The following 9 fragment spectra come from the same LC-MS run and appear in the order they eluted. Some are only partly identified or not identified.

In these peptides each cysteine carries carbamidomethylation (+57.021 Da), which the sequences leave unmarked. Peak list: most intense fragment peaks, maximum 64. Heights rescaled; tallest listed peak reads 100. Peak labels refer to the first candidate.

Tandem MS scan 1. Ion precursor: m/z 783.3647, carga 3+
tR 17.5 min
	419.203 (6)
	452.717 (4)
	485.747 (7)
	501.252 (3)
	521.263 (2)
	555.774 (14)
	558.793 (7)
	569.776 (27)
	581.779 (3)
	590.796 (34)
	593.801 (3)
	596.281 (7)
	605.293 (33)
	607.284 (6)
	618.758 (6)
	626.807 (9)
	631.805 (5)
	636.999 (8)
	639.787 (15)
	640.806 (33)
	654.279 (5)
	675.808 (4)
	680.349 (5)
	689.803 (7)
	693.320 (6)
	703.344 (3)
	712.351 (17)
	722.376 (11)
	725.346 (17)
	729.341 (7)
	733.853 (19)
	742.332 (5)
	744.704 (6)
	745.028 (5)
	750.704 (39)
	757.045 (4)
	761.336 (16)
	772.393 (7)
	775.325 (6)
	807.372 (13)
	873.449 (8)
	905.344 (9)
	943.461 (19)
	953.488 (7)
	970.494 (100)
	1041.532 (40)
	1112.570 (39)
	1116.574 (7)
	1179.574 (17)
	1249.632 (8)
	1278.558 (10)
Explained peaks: y7 772.393; y8 +T 873.449; y9 +P 970.494; y9++ 485.747; y10 +A 1041.532; y10++ 521.263; y11 +A 1112.570; y12 +H 1249.632; y14++ +PP 722.376; b8 905.344; b11++ +PPH 618.758; b12++ +A 654.279; b13++ +A 689.803; b6-H3PO4 596.281; b7-H3PO4 693.320; b8-H3PO4 807.372; b9-H3PO4++ 452.717; b10-H3PO4++ 501.252; b11-H3PO4++ 569.776; b12-H3PO4++ 605.293; b13-H3PO4++ 640.806; prec-H3PO4+++ 750.704
Peptide call: GSES[Phospho]PRPNPPHAAPTGSQEPVR
Confidence: 0.60
Alternative assignments: GS[Phospho]ESPRPNPPHAAPTGSQEPVR - 0.30

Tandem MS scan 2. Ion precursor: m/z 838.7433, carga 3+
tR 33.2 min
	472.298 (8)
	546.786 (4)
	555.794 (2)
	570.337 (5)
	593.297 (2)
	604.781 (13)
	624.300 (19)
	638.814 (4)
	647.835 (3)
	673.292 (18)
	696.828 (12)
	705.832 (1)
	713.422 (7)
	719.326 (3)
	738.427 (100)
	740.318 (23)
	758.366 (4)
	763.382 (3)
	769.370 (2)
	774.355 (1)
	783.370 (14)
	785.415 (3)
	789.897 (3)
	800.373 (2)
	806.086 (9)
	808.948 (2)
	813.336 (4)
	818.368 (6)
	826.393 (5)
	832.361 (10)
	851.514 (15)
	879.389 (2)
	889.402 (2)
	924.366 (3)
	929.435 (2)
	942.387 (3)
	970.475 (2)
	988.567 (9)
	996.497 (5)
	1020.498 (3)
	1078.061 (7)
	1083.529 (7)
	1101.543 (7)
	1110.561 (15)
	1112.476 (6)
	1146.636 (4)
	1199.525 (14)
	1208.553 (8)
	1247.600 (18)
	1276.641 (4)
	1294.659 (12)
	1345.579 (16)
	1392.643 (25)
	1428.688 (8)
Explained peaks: y6 570.337; y8 +PA 738.427; y9 +L 851.514; y10 +H 988.567; y12 +SA 1146.636; y17++ 808.948; b15++ 832.361; y22-NH3++ 1101.543; b9-H3PO4 970.475; b14-H3PO4 1428.688; b15-H3PO4++ 783.370; prec-H3PO4+++ 806.086
Peptide call: KS[Phospho]PTM[Oxidation]EQAVQTASAHLPAPAAVGR
Confidence: 0.45
Alternative assignments: KSPTM[Oxidation]EQAVQT[Phospho]ASAHLPAPAAVGR - 0.35; KSPT[Phospho]M[Oxidation]EQAVQTASAHLPAPAAVGR - 0.05; something unlisted - 0.15

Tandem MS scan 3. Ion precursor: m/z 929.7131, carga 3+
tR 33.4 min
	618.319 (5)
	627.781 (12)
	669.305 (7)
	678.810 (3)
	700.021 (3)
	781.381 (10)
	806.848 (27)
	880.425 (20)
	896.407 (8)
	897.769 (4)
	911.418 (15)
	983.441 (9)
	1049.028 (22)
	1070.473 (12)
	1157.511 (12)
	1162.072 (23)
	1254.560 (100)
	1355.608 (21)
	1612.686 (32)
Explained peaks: y5 618.319; y6 +Y 781.381; y7 +D 896.407; y8 +S 983.441; y9 +S 1070.473; y10 +S 1157.511; y11 +P 1254.560; y11++ 627.781; y12 +T 1355.608; y14 +PC 1612.686; y14++ 806.848; y12-H2O++ 669.305
Peptide call: S[Phospho]SSSVTTSETQPCTPSSSDYSDLQR
Confidence: 0.15
Alternative assignments: SSS[Phospho]SVTTSETQPCTPSSSDYSDLQR - 0.15; SSSS[Phospho]VTTSETQPCTPSSSDYSDLQR - 0.15; SS[Phospho]SSVTTSETQPCTPSSSDYSDLQR - 0.15; something unlisted - 0.40

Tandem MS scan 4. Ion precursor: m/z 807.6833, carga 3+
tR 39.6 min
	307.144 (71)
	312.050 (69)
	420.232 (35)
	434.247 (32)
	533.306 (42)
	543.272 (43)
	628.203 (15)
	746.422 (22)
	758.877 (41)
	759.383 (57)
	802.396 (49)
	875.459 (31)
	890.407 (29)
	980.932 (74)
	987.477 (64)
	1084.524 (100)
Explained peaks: y2 +CK 307.144; y3 +I 420.232; y4 +L 533.306; y6 +NV 746.422; y7 +E 875.459; y17-H3PO4++ 980.932
Peptide call: FSKPPEDDDANS[Phospho]YENVLICK
Confidence: 0.80
Alternative assignments: FS[Phospho]KPPEDDDANSYENVLICK - 0.10; something unlisted - 0.10

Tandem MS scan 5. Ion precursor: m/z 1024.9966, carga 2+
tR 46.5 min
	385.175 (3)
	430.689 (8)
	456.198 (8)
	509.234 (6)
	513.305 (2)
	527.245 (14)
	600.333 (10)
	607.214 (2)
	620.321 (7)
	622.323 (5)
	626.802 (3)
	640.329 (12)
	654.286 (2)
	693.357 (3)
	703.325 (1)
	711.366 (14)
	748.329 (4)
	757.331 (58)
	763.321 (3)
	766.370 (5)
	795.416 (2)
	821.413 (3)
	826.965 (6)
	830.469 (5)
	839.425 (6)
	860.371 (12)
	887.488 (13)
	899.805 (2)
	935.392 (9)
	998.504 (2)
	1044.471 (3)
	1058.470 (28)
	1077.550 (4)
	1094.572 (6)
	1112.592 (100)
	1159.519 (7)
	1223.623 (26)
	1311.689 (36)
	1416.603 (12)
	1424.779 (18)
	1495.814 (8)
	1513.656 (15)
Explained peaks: y6 620.321; y8 +PL 830.469; y9 +G 887.488; y11 +PQ 1112.592; y13 +AQ 1311.689; y14 +L 1424.779; y15 +A 1495.814; y10-NH3 998.504; y11-H2O 1094.572; y12-NH3 1223.623; b4-H3PO4 385.175; b6-H3PO4 527.245; b6-H2O 607.214; b7-H3PO4 640.329; b8-H3PO4 711.366; b9-H3PO4 839.425
Peptide call: S[Phospho]VSEAALAQPQGPLGTDSLK
Confidence: 0.60
Alternative assignments: SVS[Phospho]EAALAQPQGPLGTDSLK - 0.30

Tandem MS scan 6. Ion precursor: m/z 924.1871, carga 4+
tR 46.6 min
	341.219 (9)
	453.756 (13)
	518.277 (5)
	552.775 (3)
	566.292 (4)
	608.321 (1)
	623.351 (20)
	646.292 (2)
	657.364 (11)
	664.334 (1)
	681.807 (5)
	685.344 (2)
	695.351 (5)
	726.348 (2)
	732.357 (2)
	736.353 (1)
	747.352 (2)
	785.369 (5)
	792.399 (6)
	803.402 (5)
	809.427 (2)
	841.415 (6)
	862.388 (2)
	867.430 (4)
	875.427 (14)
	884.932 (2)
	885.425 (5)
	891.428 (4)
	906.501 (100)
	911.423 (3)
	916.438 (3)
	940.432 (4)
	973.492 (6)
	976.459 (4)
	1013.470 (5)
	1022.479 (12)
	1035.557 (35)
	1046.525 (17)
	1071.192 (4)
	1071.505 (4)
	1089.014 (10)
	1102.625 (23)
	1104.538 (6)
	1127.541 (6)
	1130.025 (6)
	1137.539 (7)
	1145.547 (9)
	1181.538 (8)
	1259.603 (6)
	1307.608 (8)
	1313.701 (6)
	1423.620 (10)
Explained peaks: y9 1035.557; y9++ 518.277; y14++ 841.415; y15++ +S 884.932; y17++ +FQ 1022.479; y19++ +SQ 1130.025; y21++ +QM 1259.603; y27+++ 1071.505; y12-H3PO4++ 685.344; y16-NH3++ 940.432; y17-H3PO4++ 973.492; y17-H2O++ 1013.470; int. PLM[Oxidation]IH 608.321; int. PLM[Oxidation]IHS 695.351
Peptide call: EAPSPLM[Oxidation]IHSPQMSQFQSLTHQS[Phospho]PPQQNVQPK
Confidence: 0.60
Alternative assignments: EAPSPLMIHSPQM[Oxidation]SQFQSLT[Phospho]HQSPPQQNVQPK - 0.20; something unlisted - 0.20

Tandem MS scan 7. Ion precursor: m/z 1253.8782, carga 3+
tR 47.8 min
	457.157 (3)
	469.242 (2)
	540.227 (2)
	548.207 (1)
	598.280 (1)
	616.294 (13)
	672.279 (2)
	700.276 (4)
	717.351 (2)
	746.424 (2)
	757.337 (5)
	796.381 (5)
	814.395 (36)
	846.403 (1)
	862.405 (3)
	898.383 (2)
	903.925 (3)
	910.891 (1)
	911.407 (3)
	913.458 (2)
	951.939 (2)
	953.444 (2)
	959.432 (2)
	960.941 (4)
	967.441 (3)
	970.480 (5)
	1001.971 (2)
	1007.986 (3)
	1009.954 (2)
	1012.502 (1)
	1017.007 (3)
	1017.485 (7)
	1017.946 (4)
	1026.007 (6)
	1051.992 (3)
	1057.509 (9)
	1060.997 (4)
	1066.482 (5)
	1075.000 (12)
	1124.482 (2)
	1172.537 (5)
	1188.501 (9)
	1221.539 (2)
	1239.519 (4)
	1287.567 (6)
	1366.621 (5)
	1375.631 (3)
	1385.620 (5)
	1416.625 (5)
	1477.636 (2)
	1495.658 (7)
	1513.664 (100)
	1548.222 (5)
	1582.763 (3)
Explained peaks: y6 616.294; y7 +T 717.351; y8 +P 814.395; y9 +V 913.458; y10 +G 970.480; y11 +S 1057.509; y12 +D 1172.537; y13 +D 1287.567; y14 +E 1416.625; y15 +P 1513.664; y15++ 757.337; b8 862.405; y6-H2O 598.280; y8-H2O 796.381; y10-NH3 953.444; y15-H2O 1495.658; y29-H3PO4++ 1548.222; b5-H3PO4 469.242; b15-H3PO4++ 846.403; b16-H3PO4++ 903.925; b19-H3PO4++ 1075.000; int. PEDD 457.157; int. PTPED 540.227; int. PSS[Phospho]PV 548.207
Peptide call: SKPSS[Phospho]PVVS[Phospho]EKEFNLDDNIPEDDSGVPTPEDAGK
Confidence: 0.60
Alternative assignments: S[Phospho]KPSSPVVS[Phospho]EKEFNLDDNIPEDDSGVPTPEDAGK - 0.15; SKPS[Phospho]SPVVS[Phospho]EKEFNLDDNIPEDDSGVPTPEDAGK - 0.10

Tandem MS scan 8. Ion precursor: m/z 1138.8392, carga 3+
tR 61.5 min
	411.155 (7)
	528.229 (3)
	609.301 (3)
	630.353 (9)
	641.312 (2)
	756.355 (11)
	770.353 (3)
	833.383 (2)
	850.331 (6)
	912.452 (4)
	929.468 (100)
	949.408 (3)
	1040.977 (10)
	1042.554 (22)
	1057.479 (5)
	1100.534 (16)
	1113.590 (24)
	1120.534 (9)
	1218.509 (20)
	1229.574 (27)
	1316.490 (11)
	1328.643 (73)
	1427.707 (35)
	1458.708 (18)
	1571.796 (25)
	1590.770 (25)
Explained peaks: y6 630.353; y9 +PSD 929.468; y10 +L 1042.554; y11 +A 1113.590; y14 +ESE 1458.708; y15 +I 1571.796; b8 850.331; b12 1316.490; y9-NH3 912.452; b12-H3PO4 1218.509; int. PDDTV 528.229; int. PDDTVI 641.312
Peptide call: S[Phospho]PGKAEAES[Phospho]DALPDDTVIESEALPSDIAAEAR
Confidence: 0.90
Alternative assignments: none close

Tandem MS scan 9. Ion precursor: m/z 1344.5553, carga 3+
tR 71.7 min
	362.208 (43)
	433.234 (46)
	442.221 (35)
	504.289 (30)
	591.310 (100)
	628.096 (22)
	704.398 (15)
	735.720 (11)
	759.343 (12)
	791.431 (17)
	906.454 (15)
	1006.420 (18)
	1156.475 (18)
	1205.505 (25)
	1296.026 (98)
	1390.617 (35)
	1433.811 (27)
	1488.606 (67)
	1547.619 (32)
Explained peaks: y3 +TNK 362.208; y4 +A 433.234; y5 +A 504.289; y6 +S 591.310; y7 +I 704.398; y8 +S 791.431; y9 +D 906.454; y14 1488.606; y12-H3PO4 1205.505; y14-H3PO4 1390.617; b10-H2O 1006.420
Peptide call: SQSEESASAFSADDLMSIDLAEQMANDS[Phospho]DDSISAATNK
Confidence: 0.55
Alternative assignments: something unlisted - 0.45

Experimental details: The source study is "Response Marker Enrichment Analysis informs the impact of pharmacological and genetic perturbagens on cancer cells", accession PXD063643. Sampled organism(s): Homo sapiens. Sample details: strain: P31/FUJ; material: acute myeloid leukaemia cell line cells; health: acute myeloid leukaemia; extract: phosphopeptide enrichment (TiO2). The digest was prepared with trypsin. Tandem mass spectra were obtained on Q Exactive.